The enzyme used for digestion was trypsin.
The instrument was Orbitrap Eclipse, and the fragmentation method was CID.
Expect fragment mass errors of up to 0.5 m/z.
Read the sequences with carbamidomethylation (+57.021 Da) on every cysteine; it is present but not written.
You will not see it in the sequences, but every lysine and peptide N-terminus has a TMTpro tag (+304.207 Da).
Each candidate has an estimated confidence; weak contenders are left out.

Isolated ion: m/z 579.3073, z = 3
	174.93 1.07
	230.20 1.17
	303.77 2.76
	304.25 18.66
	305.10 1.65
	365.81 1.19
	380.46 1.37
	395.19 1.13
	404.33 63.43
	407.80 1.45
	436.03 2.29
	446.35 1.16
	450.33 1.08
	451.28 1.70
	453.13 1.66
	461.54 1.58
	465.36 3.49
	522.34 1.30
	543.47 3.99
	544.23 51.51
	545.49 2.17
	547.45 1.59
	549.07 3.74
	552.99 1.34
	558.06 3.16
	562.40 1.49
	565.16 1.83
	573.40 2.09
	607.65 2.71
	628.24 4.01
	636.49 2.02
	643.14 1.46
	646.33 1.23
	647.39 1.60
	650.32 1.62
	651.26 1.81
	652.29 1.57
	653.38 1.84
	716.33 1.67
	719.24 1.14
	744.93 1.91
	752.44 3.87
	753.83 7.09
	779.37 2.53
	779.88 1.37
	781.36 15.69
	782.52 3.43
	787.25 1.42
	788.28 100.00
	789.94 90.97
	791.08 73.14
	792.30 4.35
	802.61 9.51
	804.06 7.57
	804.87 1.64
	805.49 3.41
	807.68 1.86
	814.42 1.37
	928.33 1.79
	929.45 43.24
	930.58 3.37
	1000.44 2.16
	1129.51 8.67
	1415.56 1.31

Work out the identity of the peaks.
404.33 → y4^2+
929.45 → b4
304.25 → y2^2+
781.36 → b7^2+
1129.51 → b6
628.24 → b2
930.58 → b4 isotope
607.65 → y2
1000.44 → b5
573.40 → parent-18^3+
636.49 → y7^2+

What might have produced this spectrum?
CYWDAEKR
Estimated confidence: firm, 99%

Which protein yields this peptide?
Aspartate aminotransferase, cytoplasmic (Got1, P05201), residues 160 to 167.

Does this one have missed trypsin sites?
1; cleavage was missed after K7.

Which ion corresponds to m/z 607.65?
m/z 607.65 is labelled y2, which refers to the last 2 residues (KR), charge 1+.